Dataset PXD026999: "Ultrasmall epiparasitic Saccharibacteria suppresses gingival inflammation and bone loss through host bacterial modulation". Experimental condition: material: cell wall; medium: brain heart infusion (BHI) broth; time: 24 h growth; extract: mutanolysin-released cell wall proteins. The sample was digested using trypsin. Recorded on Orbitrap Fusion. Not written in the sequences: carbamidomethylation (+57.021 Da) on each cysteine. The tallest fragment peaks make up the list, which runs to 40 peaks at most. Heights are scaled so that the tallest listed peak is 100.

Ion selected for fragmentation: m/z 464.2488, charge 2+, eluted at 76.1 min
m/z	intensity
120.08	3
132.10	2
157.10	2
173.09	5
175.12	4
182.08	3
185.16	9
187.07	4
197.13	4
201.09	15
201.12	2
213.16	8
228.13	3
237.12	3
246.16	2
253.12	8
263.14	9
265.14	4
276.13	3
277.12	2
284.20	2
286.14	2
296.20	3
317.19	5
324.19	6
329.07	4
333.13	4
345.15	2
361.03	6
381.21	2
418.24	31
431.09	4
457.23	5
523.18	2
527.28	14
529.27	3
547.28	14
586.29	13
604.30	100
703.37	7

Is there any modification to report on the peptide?
Yes - cyclisation to pyroglutamate on the N-terminus.

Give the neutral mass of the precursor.
926.483 Da, where the mass equals 2 times (m/z − 1.00728).

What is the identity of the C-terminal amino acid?
Arginine, symbol R.

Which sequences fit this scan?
{"[Gln->pyro-Glu]-QLVGETAAR": "99%"}

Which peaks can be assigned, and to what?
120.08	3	none
132.10	2	none
157.10	2	int VG
173.09	5	int TA
175.12	4	y1
182.08	3	none
185.16	9	int LV-28
187.07	4	int GE
197.13	4	a2
201.09	15	none
201.12	2	none
213.16	8	int LV
228.13	3	none
237.12	3	none
246.16	2	y2
253.12	8	none
263.14	9	none
265.14	4	y5-18^2
276.13	3	none
277.12	2	none
284.20	2	none
286.14	2	int VGE
296.20	3	a3
317.19	5	y3
324.19	6	b3
329.07	4	none
333.13	4	none
345.15	2	none
361.03	6	none
381.21	2	b4
418.24	31	y4
431.09	4	none
457.23	5	none
523.18	2	none
527.28	14	none
529.27	3	y5-18
547.28	14	y5
586.29	13	y6-18
604.30	100	y6
703.37	7	y7

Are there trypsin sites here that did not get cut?
Missed sites: 0.

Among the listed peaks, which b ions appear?
b3 and b4.

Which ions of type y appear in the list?
y1, y2, y3, y4, y5, y6 and y7.

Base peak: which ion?
Peak m/z 604.30 -> y6: the last 6 residues (GETAAR), charge 1+.